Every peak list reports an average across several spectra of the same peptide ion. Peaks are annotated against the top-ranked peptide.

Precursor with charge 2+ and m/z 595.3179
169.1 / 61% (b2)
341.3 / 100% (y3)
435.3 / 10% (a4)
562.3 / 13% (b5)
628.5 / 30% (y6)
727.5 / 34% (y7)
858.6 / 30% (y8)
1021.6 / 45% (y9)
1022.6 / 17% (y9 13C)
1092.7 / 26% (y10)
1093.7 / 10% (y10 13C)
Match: PAYMVISSPPK
Posterior probability: 99%
Chemical formula: C55H88N12O15S

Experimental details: The sample originates from Zea mays. Spectra were acquired by HCD fragmentation. Fragment masses are of low resolution, good to about 0.5 m/z.